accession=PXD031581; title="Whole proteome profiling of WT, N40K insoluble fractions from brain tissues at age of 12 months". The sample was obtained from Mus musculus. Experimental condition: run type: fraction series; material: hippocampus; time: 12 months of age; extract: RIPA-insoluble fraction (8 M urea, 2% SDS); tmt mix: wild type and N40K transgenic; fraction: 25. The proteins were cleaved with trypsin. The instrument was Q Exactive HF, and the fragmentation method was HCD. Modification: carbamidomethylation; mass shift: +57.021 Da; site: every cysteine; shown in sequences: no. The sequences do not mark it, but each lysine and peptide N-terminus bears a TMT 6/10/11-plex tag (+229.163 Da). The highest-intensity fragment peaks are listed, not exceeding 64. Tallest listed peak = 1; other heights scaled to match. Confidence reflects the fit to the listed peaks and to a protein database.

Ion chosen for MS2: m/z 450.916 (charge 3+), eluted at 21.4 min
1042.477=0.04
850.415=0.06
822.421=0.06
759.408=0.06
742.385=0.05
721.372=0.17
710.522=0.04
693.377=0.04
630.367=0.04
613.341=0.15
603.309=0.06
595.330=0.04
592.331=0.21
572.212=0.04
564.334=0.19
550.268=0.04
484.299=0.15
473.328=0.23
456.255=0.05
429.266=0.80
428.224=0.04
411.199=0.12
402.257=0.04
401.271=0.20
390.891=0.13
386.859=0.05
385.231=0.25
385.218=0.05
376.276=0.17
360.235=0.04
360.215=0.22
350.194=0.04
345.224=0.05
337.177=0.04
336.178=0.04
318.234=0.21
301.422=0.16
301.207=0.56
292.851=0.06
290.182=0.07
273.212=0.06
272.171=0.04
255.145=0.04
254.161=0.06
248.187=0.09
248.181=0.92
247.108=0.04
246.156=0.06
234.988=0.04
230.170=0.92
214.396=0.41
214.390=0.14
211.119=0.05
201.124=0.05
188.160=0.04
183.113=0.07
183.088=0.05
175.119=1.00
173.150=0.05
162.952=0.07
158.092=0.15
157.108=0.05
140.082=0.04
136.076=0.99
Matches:
#1 AQYEEVARR - 0.99
PTMs: only the fixed ones | Cleavages seen: 7 of 8 | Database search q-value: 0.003 | From protein: Keratin, type II cuticular Hb4 (Krt84, Q99M73) | Residues: 347-355
Ion assignments:
1042.477=0.04 "?"
850.415=0.06 "b5"
822.421=0.06 "a5"
759.408=0.06 "y6"
742.385=0.05 "y6-NH3"
721.372=0.17 "b4"
710.522=0.04 "?"
693.377=0.04 "a4"
630.367=0.04 "y5"
613.341=0.15 "y5-NH3"
603.309=0.06 "?"
595.330=0.04 "?"
592.331=0.21 "b3"
572.212=0.04 "?"
564.334=0.19 "a3"
550.268=0.04 "?"
484.299=0.15 "y4-NH3"
473.328=0.23 "?"
456.255=0.05 "internal-EVAR"
429.266=0.80 "b2"
428.224=0.04 "?"
411.199=0.12 "?"
402.257=0.04 "y3"
401.271=0.20 "a2"
390.891=0.13 "?"
386.859=0.05 "?"
385.231=0.25 "y3-NH3"
385.218=0.05 "?"
376.276=0.17 "?"
360.235=0.04 "?"
360.215=0.22 "?"
350.194=0.04 "?"
345.224=0.05 "?"
337.177=0.04 "?"
336.178=0.04 "?"
318.234=0.21 "?"
301.422=0.16 "?"
301.207=0.56 "b1"
292.851=0.06 "?"
290.182=0.07 "?"
273.212=0.06 "a1"
272.171=0.04 "?"
255.145=0.04 "?"
254.161=0.06 "?"
248.187=0.09 "?"
248.181=0.92 "?"
247.108=0.04 "?"
246.156=0.06 "?"
234.988=0.04 "?"
230.170=0.92 "tag ion"
214.396=0.41 "?"
214.390=0.14 "?"
211.119=0.05 "?"
201.124=0.05 "?"
188.160=0.04 "?"
183.113=0.07 "?"
183.088=0.05 "?"
175.119=1.00 "y1"
173.150=0.05 "?"
162.952=0.07 "?"
158.092=0.15 "y1-NH3"
157.108=0.05 "y1-H2O"
140.082=0.04 "?"
136.076=0.99 "imm. Y"